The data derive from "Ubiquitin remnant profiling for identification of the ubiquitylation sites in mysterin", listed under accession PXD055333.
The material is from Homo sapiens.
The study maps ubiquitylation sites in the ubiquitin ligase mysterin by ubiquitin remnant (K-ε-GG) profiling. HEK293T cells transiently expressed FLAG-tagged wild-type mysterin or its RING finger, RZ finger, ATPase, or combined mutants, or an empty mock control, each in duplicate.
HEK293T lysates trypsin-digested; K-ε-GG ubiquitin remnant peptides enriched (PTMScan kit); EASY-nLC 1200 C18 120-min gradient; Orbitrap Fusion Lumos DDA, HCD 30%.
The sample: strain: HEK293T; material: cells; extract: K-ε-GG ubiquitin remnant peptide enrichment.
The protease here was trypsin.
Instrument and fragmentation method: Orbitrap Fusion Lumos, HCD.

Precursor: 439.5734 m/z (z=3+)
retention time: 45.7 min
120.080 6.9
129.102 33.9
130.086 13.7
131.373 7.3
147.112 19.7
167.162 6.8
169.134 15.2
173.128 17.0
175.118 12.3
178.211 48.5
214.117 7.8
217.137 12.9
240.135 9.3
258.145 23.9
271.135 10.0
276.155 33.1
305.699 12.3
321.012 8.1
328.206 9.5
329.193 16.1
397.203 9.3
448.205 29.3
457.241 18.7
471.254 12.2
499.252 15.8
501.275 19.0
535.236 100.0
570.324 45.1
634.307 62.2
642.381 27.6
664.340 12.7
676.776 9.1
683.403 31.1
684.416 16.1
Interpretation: VK[+114.0429]DLIVSGDEK, probability 99%
Modifications: a diglycine remnant of ubiquitin on K2 | Chemical formula: C56H97N15O21 | Calculated mass: 1315.6983 Da | Precursor error: +0.0 ppm | From protein: Gem-associated protein 5 (GEMIN5, Q8TEQ6) | Position in protein: 121-131
Fragment assignments: y1-H2O = 129.102, y1-NH3 = 130.086, y1 = 147.112, y2-H2O = 258.145, y2 = 276.155, y4 = 448.205, b3 = 457.241, internal K[+114.0429]DL = 471.254, y5 = 535.236, b4 = 570.324, y6 = 634.307, b5 = 683.403